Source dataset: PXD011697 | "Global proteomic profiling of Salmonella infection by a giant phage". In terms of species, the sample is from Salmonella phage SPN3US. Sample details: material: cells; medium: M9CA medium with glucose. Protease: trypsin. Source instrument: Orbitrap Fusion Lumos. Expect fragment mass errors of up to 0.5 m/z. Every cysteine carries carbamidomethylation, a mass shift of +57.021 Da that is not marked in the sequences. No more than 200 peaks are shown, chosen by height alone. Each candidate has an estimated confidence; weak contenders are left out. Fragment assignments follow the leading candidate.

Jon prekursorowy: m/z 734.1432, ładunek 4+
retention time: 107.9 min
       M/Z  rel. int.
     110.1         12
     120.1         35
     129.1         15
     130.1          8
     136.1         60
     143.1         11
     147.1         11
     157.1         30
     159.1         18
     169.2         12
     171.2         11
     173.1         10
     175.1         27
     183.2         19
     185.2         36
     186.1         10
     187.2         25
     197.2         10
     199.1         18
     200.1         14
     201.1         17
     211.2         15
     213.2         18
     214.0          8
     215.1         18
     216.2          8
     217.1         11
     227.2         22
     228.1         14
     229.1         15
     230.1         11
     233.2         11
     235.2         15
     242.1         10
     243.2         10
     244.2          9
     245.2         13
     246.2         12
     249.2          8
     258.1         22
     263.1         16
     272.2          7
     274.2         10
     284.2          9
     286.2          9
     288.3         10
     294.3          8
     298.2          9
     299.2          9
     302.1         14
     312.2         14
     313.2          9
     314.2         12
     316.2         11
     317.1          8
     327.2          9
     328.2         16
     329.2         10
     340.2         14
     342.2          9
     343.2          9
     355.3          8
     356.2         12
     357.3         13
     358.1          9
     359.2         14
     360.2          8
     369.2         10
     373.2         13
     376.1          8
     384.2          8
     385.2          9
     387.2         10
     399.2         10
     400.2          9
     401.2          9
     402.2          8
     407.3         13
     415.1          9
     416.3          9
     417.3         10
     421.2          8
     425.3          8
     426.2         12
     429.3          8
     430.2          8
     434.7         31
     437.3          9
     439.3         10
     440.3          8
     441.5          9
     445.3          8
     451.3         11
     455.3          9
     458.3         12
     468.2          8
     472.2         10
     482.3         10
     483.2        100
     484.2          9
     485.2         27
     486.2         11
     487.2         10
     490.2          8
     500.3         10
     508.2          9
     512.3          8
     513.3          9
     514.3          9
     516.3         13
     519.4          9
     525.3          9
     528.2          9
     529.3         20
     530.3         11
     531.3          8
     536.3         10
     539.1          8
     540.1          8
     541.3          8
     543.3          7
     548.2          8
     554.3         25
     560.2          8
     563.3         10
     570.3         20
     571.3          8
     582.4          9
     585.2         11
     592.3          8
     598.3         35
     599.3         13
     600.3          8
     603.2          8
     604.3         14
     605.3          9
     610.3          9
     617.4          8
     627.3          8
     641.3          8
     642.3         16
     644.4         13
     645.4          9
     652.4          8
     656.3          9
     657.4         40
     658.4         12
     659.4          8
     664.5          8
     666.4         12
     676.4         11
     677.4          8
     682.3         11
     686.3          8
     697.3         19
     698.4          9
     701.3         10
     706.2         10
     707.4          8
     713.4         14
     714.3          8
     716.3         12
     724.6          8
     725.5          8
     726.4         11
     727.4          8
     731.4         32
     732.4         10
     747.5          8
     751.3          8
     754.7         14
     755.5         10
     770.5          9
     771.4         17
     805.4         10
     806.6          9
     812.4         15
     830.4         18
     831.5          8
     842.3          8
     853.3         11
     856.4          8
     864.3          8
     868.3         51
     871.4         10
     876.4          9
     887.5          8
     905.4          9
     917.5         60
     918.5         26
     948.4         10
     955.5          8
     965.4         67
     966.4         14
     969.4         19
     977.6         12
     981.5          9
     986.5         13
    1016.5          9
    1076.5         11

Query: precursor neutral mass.
The value is 2932.544 Da, the product of (m/z − 1.00728) and 4.

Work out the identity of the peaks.
120.1 imm. F
136.1 imm. Y
147.1 y1
157.1 a2
185.2 b2
286.2 b3
407.3 y3
500.3 b5
563.3 y4
676.4 y5
713.4 b7 or b15(2+)
747.5 y6
876.4 y7
917.5 y26(3+)
977.6 y8
1076.5 y9

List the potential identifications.
AITDVVNIGIGGSDLGPFMVTEALRPYK
Probability: 99%

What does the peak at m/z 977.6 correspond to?
What appears at m/z 977.6 is y8, namely the last 8 residues (TEALRPYK), charge 1+.

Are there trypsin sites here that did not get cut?
No, none.